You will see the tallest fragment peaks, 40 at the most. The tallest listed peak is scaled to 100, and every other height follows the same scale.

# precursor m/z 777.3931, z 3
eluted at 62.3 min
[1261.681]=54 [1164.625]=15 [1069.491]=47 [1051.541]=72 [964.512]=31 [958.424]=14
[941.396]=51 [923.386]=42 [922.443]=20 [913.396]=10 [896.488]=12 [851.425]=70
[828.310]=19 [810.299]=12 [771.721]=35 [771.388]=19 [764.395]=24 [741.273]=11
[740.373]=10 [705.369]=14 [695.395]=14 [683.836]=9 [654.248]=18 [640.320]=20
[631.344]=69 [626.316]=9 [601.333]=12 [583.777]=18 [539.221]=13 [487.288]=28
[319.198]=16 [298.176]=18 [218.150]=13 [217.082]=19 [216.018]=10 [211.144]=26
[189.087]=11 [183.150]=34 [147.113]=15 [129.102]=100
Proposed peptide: SEANHDSSLKPLSISYNPATAK (prob. 0.99)
Modifications: none | Intensity explained: 96% | Bond coverage: 17 of 21 | Protein: Carbonic anhydrase 1 (Ca1, P13634) | Residues: 37-58 | Organism: Mus musculus | Peptide ends: one end was not made by the enzyme | Order taken from the database: S1-E2, A3-H5, P18-A19
Labelled peaks: 147.11 = y1; 218.15 = y2; 319.20 = y3; 487.29 = y5; 601.33 = y6; 764.40 = y7; 851.43 = y8; 964.51 = y9; 1051.54 = y10; 1164.63 = y11; 1261.68 = y12; 631.34 = y12^2+; 695.40 = y13^2+; 705.37 = y20^3+; 217.08 = b2; 539.22 = b5; 654.25 = b6; 741.27 = b7; 828.31 = b8; 941.40 = b9; 1069.49 = b10; 583.78 = b11^2+; 640.32 = b12^2+; 683.84 = b13^2+; 740.37 = b14^2+; 922.44 = b17^2+; 129.10 = y1-H2O; 810.30 = b8-H2O; 923.39 = b9-H2O; 189.09 = a2; 913.40 = a9; 771.39 = parent-H2O^3+; 771.72 = parent-NH3^3+; 183.15 = internal PL-CO; 211.14 = internal PL; 298.18 = internal PLS

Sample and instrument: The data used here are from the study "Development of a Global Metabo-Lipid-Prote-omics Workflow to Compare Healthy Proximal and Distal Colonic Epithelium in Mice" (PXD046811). organism=Mus musculus. Sample conditions: genotype: wild type; health: healthy. Digested with trypsin. Instrument used: Q Exactive HF-X. Fragmentation used: HCD.